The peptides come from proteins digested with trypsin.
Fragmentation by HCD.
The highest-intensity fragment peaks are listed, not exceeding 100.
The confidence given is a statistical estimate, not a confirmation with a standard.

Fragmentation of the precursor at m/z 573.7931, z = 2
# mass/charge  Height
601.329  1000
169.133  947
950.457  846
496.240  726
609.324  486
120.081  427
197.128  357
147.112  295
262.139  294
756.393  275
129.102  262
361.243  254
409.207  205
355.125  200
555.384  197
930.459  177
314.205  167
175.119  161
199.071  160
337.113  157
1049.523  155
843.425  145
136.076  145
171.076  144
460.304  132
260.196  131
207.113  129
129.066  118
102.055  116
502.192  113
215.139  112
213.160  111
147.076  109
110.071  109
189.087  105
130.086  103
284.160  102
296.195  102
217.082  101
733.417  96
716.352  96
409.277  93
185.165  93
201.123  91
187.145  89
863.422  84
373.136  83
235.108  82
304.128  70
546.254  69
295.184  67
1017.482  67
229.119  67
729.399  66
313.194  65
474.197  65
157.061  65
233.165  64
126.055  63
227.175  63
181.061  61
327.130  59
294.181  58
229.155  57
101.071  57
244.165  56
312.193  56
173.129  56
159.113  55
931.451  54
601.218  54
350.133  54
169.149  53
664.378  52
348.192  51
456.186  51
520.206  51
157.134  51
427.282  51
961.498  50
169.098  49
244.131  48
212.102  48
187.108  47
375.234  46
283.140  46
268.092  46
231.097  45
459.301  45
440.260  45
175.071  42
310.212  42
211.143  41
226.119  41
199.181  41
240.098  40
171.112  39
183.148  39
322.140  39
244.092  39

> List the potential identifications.
PVSFDPESIR
Chance of being right: 99%

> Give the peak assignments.
175.119: y1 +R
375.234: y3 +SI
601.329: y5 +PE
716.352: y6 +D
863.422: y7 +F
950.457: y8 +S
1049.523: y9 +V
197.128: b2 +PV
284.160: b3 +S
546.254: b5 +FD
169.133: a2
350.133: internal SFD
102.055: imm. E
120.081: imm. F

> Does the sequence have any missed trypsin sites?
None.